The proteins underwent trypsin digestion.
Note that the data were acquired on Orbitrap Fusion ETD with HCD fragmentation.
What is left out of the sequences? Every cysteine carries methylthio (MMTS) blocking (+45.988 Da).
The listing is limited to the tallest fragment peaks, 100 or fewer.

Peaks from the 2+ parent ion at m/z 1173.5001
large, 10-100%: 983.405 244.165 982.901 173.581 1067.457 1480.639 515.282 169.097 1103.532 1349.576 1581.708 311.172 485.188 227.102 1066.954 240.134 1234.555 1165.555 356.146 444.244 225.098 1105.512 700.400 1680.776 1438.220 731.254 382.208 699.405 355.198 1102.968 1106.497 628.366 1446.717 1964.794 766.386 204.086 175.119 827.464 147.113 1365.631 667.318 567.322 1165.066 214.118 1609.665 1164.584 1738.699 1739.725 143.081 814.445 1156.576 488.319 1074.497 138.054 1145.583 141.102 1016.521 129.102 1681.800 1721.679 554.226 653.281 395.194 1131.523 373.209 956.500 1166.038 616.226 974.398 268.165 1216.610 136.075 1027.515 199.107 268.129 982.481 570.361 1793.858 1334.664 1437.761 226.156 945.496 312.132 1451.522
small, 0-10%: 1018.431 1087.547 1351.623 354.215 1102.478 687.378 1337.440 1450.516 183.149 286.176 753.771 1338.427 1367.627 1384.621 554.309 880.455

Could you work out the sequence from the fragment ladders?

The precursor, m/z 1173.5001 with charge state 2+, has neutral mass 2344.986 Da.

Starting from water plus a proton (19.018), the y series reads from the C-terminus:
y1 147.113: +128.095 = K
y2 244.165: +97.052 = P
y3 373.209: +129.044 = E
y4 444.244: +71.035 = A
y5 515.282: +71.038 = A
y6 628.366: +113.084 = L/I
y7 699.405: +71.039 = A
y8 827.464: +128.059 = Q
y9 956.500: +129.036 = E
y10 1105.512: +149.012 = C(+45.99)
y11 1234.555: +129.043 = E
y12 1349.576: +115.021 = D
y14 1609.665: +260.089 = a gap consistent with E + M
y15 1738.699: +129.034 = E
y17 1964.794: +226.095 = a gap consistent with E + P
Delta mass, final y ion to intact peptide (MH+): 381.20 = a gap of unknown composition

Series: b; read from: N-terminus; start: a proton (1.007):
b2 143.081: +142.074 = a gap consistent with A + A
b3 214.118: +71.037 = A
b4 311.172: +97.054 = P
b5 382.208: +71.036 = A

Partial sequence: [142.074 Da]APA[226.095 Da]E[260.089 Da]DECEQALAAEPK. Any L could be I.

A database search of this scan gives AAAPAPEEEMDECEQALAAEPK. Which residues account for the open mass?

142.074 = AA (calculated 142.074)
226.095 = PE (calculated 226.095)
260.089 = EM (calculated 260.083)
Total: 2344.986 Da calculated, 2344.986 Da from the precursor.

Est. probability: 0.99
Fragment annotation: y1-H2O at 129.102, b2 at 143.081, y1 at 147.113, b3 at 214.118, y2-H2O at 226.156, int AAP at 240.134, y2 at 244.165, b4 at 311.172, a5 at 354.215, y3-H2O at 355.198, int PEE at 356.146, y3 at 373.209, b5 at 382.208, int PAPE at 395.194, y4 at 444.244, int PEEE at 485.188, y5 at 515.282, int PEEEM at 616.226, y6 at 628.366, int PAPEEE at 653.281, y7 at 699.405, int PEEEMD at 731.254, y8 at 827.464, y9 at 956.500, y17-NH3²⁺ at 974.398, y17²⁺ at 982.901, y17²⁺+i at 983.405, y18²⁺ at 1018.431, y19²⁺ at 1066.954, y19²⁺+i at 1067.457, y20²⁺ at 1102.478, y10 at 1105.512, y11 at 1234.555, y12 at 1349.576, y14 at 1609.665, y15-NH3 at 1721.679, y15 at 1738.699, y17 at 1964.794